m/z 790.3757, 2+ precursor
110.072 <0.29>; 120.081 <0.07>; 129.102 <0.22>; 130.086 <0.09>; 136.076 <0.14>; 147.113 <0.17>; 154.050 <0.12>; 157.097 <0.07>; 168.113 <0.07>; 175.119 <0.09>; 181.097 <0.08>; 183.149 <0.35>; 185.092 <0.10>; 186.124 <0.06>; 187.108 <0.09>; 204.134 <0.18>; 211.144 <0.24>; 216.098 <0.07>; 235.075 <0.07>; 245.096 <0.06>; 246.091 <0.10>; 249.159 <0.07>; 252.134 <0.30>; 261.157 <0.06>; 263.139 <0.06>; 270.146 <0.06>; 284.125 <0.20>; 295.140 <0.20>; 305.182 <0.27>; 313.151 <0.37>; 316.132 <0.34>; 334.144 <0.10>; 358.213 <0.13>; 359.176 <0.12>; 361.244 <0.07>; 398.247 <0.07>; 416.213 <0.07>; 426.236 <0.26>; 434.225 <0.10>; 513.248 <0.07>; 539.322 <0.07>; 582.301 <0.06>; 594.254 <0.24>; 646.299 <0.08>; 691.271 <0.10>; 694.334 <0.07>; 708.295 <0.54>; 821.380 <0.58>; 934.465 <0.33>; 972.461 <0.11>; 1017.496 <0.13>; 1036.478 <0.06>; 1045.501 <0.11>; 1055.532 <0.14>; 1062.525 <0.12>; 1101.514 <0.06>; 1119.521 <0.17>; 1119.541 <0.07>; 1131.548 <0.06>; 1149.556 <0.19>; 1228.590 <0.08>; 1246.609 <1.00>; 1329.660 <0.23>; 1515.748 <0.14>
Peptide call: VSM(+15.99)PSQIINC(+57.02)ETGK (confident, 99%)
Modified residues: oxidation on M3 and carbamidomethylation on C10 | Explained intensity: 61% | Bonds covered: 12 of 13 | Organism: Spodoptera frugiperda | Order not fixed by the main ion series: V1-S2
Assigned peaks: [(147.113, "y1"), (204.134, "y2"), (305.182, "y3"), (434.225, "y4"), (594.254, "y5"), (708.295, "y6"), (821.380, "y7"), (934.465, "y8"), (1062.525, "y9"), (1149.556, "y10"), (1246.609, "y11"), (187.108, "b2"), (334.144, "b3"), (129.102, "y1-18"), (130.086, "y1-17"), (186.124, "y2-18"), (416.213, "y4-18"), (691.271, "y6-17"), (1045.501, "y9-17"), (1131.548, "y10-18"), (1228.590, "y11-18"), (270.146, "b3-64"), (316.132, "b3-18"), (157.097, "int PS-28"), (185.092, "int PS"), (216.098, "int SQ"), (235.075, "int SM(+15.99)"), (245.096, "int M(+15.99)P"), (295.140, "int PSQ-18"), (313.151, "int PSQ"), (426.236, "int PSQI"), (539.322, "int PSQII")]

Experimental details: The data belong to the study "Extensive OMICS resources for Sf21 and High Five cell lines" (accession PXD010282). Species in the dataset: Spodoptera frugiperda and Trichoplusia ni. Experimental condition: strain: Sf21; material: cells; extract: tryptic peptides, high pH reversed-phase prefractionated; method: MaxQuant Andromeda peak list, HCD FTMS. The peptides result from digestion with trypsin. The peak lists were processed by MaxQuant, which moves fragments of known charge to their 1+ m/z.